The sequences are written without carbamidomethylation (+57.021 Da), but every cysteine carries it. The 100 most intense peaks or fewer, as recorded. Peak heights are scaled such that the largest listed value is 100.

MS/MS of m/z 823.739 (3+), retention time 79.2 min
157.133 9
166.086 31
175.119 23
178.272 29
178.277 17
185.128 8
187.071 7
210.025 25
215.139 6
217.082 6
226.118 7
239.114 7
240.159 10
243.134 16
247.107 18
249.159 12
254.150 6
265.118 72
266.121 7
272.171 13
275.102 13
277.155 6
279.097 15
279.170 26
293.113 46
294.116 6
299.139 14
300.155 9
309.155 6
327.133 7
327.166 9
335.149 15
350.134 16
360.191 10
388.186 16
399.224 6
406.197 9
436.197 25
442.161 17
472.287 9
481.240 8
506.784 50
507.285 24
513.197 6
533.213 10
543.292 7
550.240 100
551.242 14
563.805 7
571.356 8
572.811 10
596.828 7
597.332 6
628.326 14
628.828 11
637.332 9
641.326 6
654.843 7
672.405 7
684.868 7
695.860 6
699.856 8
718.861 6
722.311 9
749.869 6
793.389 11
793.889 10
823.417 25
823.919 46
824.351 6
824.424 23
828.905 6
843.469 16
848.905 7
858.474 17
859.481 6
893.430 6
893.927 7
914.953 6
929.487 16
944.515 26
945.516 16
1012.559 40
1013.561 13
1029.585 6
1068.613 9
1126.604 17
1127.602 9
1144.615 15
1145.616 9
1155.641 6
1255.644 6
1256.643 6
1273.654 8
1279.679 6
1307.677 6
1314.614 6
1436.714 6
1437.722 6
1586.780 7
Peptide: HTTSITINNFNS[Phospho]ITGNTVSLPR picked at isotope +2
ID confidence: low
Runners-up: HTTS[Phospho]ITINNFNSITGNTVSLPR picked at isotope +2 (very low); HTTSIT[Phospho]INNFNSITGNTVSLPR picked at isotope +2 (very low); HTT[Phospho]SITINNFNSITGNTVSLPR picked at isotope +2 (very low)
The site of the modification is ambiguous.
Measured neutral mass: 2468.195 Da (M+2 peak)
Ion assignments (best match):
944.515: y9
175.119: y1
945.516: y9 isotope
843.469: y8
272.171: y2
472.287: y4
571.356: y5
239.114: b2
672.405: y6
641.326: b6

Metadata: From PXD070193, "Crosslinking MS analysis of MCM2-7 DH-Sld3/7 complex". Species: Saccharomyces cerevisiae. Digestion was done with trypsin. Spectra from Orbitrap Fusion Lumos.